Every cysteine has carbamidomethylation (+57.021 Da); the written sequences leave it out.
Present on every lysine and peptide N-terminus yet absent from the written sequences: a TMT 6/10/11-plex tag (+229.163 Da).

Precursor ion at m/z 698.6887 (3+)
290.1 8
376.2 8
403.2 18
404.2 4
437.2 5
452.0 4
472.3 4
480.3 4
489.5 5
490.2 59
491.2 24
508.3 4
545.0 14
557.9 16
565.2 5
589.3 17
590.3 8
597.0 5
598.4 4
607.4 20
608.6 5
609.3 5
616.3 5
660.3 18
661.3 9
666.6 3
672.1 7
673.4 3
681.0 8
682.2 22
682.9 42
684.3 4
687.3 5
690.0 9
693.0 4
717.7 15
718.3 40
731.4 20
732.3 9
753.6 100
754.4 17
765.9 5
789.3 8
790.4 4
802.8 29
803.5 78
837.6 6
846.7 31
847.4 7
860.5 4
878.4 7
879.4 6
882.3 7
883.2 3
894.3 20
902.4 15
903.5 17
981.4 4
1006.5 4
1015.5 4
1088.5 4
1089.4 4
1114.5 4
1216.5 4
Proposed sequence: SIDEDIGEQFAAVSLDR
Posterior probability: 99%
PTMs: only the fixed ones
Precursor error: -1.8 ppm
Intensity explained: 57%
Cleavages seen: 10 of 16
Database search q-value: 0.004
Protein's organism: Homo sapiens
Residues the ladder does not order: S1-D5, G7-E8, D16-R17
Peak labels:
  290.1 y2
  403.2 y3
  490.2 y4
  589.3 y5
  660.3 y6
  731.4 y7
  878.4 y8
  1006.5 y9
  597.0 y11^2
  789.3 b5
  902.4 b6
  1088.5 b8
  545.0 b8^2
  1216.5 b9
  682.2 b10^2
  718.3 b11^2
  753.6 b12^2
  802.8 b13^2
  846.7 b14^2
  860.5 y8-H2O
  673.4 b10-H2O^2
  404.2 y3 13C
  491.2 y4 13C
  590.3 y5 13C
  661.3 y6 13C
  732.3 y7 13C
  790.4 b5 13C

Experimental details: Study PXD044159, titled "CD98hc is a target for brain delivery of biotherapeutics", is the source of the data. The sample derives from Homo sapiens. Enzymatic digestion was performed using trypsin. Acquisition: CID on Orbitrap Fusion. Fragment masses are of low resolution, good to about 0.5 m/z.